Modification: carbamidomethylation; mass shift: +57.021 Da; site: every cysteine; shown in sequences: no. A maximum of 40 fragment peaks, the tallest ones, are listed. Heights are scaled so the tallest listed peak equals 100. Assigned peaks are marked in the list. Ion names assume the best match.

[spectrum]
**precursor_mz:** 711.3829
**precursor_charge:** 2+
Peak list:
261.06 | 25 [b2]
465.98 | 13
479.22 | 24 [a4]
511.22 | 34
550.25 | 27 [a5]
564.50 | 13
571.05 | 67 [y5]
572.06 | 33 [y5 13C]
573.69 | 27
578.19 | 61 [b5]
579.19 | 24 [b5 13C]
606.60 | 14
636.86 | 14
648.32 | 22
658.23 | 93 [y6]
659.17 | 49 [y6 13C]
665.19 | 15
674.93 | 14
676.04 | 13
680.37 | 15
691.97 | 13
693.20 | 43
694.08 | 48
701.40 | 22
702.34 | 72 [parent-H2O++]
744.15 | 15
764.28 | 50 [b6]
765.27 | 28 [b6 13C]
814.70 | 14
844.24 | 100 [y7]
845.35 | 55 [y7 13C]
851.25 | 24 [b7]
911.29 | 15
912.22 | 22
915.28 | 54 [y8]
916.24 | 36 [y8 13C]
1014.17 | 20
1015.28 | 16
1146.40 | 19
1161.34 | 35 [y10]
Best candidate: IFFVAWSPDIAR (99%)
Mods: none
Precursor error: +0.7 ppm
Intensity explained: 66%
Bond coverage: 5 of 11
Protein: ADF-H domain-containing protein (KP509_04G031400, A0A8T2URF6)
Protein's organism: Ceratopteris richardii

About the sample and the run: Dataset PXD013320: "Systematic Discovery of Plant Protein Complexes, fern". Species of origin: Ceratopteris richardii. Native protein complexes of fern (Ceratopteris richardii) frond extract were separated by size exclusion chromatography to profile co-fractionating proteins. Runs are consecutive fractions of a single separation, with no treatment comparison. Sample details: run type: fraction series; material: frond extract; extract: native extract, size exclusion chromatography. The protein sample was treated with trypsin for digestion. Source instrument: Orbitrap Fusion. Fragment tolerance: 0.5 m/z.